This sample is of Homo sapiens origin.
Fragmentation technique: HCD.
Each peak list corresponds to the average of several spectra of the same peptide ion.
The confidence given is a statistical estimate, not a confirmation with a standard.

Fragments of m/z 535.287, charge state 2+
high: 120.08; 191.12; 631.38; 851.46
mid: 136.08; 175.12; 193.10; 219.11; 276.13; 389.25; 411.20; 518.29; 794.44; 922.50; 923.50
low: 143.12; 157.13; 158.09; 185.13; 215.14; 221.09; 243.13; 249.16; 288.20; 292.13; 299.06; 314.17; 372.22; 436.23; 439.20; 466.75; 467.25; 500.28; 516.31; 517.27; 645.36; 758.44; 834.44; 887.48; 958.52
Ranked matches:
1. FAGYIETLR 99%
Modified residues: none
Molecular formula: C50H76N12O14
Matched intensity: 90%
Protein match: Keratin, type II cuticular Hb3 (KRT83, P78385)
Residues: 160-168
Organism: Homo sapiens
Peak labels:
immonium F: 120.08
immonium Y: 136.08
y1-NH3: 158.09
y1: 175.12
a2: 191.12
GY-CO internal: 193.10
TL internal: 215.14
b2: 219.11
GY internal: 221.09
IE internal: 243.13
b3: 276.13
y2: 288.20
AGY internal: 292.13
y3-NH3: 372.22
y3: 389.25
a4: 411.20
b4: 439.20
y4-H2O: 500.28
y4: 518.29
y5: 631.38
y6: 794.44
y7-NH3: 834.44
y7: 851.46
y8: 922.50
y8 M+1: 923.50